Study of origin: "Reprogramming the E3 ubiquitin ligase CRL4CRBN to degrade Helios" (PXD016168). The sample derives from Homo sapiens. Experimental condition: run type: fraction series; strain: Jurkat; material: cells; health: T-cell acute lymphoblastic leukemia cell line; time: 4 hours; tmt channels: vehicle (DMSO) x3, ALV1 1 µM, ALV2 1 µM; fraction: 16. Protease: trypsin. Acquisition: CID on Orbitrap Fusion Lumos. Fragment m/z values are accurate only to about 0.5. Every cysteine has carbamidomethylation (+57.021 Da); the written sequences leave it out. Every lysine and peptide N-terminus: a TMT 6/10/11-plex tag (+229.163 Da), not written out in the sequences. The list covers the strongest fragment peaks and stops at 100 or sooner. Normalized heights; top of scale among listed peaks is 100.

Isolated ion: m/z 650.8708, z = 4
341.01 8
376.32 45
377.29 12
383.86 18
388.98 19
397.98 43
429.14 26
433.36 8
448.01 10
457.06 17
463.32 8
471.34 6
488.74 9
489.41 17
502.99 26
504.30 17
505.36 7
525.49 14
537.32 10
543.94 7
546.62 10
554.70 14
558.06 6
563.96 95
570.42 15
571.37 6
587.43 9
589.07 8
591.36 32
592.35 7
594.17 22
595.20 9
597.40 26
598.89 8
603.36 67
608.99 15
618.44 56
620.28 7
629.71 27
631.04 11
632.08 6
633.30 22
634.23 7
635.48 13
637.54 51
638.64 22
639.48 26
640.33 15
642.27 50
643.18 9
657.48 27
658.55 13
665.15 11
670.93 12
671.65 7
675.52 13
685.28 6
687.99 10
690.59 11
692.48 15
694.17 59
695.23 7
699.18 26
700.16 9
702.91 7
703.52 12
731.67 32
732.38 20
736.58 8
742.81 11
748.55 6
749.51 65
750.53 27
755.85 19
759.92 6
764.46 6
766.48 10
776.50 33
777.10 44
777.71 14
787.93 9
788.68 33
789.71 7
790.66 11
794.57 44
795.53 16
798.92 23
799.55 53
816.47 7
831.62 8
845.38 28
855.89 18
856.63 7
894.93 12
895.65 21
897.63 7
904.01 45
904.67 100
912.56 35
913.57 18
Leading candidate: AIGVSHPLSISIFHYGTSQK
Confidence in the match: very high
Calculated mass: 2599.4528 Da
Intensity explained: 39%
Bond coverage: 13 of 19
Source protein: S-adenosylmethionine synthase isoform type-2 (MAT2A, P31153)
Location: 321-340
Observed mass: 2599.454 Da
Fragment ions: 376.32 is y1 | 591.36 is y3 | 692.48 is y4 | 749.51 is y5 | 912.56 is y6 | 598.89 is y8^2 | 699.18 is y10^2 | 798.92 is y12^2 | 904.01 is y14^2 | 471.34 is b3 | 570.42 is b4 | 657.48 is b5 | 794.57 is b6 | 397.98 is b6^2 | 502.99 is b8^2 | 546.62 is b9^2 | 702.91 is b12^2 | 563.96 is b14^3 | 639.48 is b5-18 | 603.36 is y14^3 or b10^2 | 776.50 is b13^2 or b6-18 | 377.29 is y1 M+1 | 571.37 is b4 M+1 | 592.35 is y3 M+1 | 658.55 is b5 M+1 | 750.53 is y5 M+1 | 795.53 is b6 M+1 | 913.57 is y6 M+1